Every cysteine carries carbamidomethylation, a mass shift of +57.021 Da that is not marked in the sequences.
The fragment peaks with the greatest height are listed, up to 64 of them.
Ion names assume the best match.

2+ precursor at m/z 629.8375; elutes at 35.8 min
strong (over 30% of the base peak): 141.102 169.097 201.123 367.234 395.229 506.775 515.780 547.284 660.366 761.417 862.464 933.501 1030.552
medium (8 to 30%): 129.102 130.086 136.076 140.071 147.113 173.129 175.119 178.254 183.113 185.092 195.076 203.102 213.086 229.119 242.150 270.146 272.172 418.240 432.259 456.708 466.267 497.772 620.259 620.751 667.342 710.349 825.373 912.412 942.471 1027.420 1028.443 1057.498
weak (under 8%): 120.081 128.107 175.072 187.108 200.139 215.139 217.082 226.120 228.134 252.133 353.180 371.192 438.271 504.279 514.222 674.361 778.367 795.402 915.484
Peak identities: 141.102 [internal-PA-CO], 169.097 [internal-PA], 175.119 [y1], 185.092 [internal-TT-H2O], 201.123 [a2], 203.102 [internal-TT], 215.139 [internal-TL], 229.119 [b2], 252.133 [internal-PAT-H2O], 270.146 [internal-PAT], 371.192 [internal-PATT], 418.240 [y4], 506.775 [y10-H2O²⁺], 515.780 [y10²⁺], 547.284 [y5], 660.366 [y6], 761.417 [y7], 862.464 [y8], 915.484 [y9-H2O], 933.501 [y9], 942.471 [b9], 1030.552 [y10]
Best candidate: EVPATTLETAAR 0.99
Molecular formula: C53H91N15O20 | Theoretical neutral mass: 1257.6565 Da | Precursor mass error: +3.1 ppm | Matched intensity: 53% | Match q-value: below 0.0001 | Precursor neutral mass: 1257.660 Da | Order not shown by the fragments: E1-V2

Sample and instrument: Sampled organism(s): Moorella thermoacetica ATCC 39073. Sample details: strain: ATCC 39073. Digest: trypsin. The measurements used Orbitrap Fusion Lumos as the mass spectrometer and HCD for fragmentation.